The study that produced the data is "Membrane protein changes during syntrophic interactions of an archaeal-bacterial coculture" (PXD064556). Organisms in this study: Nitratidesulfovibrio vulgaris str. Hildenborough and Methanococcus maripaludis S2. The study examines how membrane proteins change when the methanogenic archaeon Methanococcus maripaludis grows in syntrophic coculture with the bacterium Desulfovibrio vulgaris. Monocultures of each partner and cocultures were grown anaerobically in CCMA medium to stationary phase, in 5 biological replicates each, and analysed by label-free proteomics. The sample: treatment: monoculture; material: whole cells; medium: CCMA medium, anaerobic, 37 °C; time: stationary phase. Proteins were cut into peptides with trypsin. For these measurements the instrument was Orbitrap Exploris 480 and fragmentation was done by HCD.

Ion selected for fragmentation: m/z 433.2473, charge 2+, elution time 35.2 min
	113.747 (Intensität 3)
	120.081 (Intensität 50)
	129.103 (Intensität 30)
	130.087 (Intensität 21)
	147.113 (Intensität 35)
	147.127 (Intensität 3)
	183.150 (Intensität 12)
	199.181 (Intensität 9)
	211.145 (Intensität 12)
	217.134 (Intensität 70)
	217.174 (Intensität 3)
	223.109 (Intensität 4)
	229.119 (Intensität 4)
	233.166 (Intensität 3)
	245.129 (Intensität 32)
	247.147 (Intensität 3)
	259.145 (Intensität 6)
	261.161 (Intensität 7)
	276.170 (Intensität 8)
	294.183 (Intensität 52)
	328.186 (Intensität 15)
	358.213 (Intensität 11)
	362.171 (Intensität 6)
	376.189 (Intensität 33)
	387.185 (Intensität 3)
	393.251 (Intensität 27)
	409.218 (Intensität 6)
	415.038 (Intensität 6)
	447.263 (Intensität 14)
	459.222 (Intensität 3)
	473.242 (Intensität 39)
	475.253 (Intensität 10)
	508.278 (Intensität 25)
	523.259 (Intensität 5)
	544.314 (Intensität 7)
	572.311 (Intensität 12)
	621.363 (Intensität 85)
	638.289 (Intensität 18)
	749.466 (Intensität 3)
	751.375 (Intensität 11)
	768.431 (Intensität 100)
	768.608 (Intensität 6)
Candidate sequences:
- PFLDVFK (confident)
Mods: none | Share of listed intensity explained: 84% | Source protein: Methenyltetrahydromethanopterin cyclohydrolase (mch, Q6LY02) | Position in protein: 268-274 | Taxon: Methanococcus maripaludis | Order not shown by the fragments: none
Marked peaks: F immonium (120.08); y1-H2O+ (129.10); y1-NH3+ (130.09); y1+ (147.11); a2+ (217.13); internal LD (229.12); internal FL-CO (233.17); b2+ (245.13); internal VF (247.15); internal FL (261.16); y2-H2O+ (276.17); y2+ (294.18); internal LDV (328.19); b3+ (358.21); internal DVF (362.17); internal FLD (376.19); y3+ (393.25); b4+ (473.24); internal FLDV (475.25); y4+ (508.28); a5+ (544.31); b5+ (572.31); y5+ (621.36); y6+ (768.43)